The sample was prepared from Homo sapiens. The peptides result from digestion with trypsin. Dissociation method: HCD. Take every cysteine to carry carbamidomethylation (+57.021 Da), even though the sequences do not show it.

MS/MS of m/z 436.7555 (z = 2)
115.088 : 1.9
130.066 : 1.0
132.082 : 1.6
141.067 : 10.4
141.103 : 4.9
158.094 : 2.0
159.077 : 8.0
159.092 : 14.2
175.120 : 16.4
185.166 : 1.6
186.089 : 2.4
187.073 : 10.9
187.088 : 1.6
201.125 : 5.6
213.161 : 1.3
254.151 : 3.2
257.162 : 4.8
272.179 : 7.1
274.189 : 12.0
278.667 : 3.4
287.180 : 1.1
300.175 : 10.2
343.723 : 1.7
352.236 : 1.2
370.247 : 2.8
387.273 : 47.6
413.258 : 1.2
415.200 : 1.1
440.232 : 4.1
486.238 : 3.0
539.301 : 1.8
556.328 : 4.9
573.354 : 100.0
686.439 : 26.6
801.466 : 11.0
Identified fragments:
y1: 175.120
y2: 274.189
y3: 387.273
y4: 573.354
y4^2+: 287.180
y5: 686.439
y5^2+: 343.723
y6: 801.466
b2: 187.073
b4: 486.238
y1-NH3: 158.094
y2-NH3: 257.162
y3-NH3: 370.247
y4-NH3: 556.328
y4-NH3^2+: 278.667
a2: 159.077
int LV-CO: 185.166
int LV: 213.161
int IW-CO: 272.179
int IW: 300.175
int IWL: 413.258
int N[Deamidated]IW: 415.200
W immonium: 159.092
Candidate peptides:
#1 AN[Deamidated]IWLVR (prob. 0.99)
Mods: deamidation on N2 | Formula: C41H65N11O10 | Monoisotopic mass: 871.4916 Da | Error: +5.6 ppm | Intensity explained: 88% | Backbone bonds with an ion: 6 of 6 | Observed mass: 871.496 Da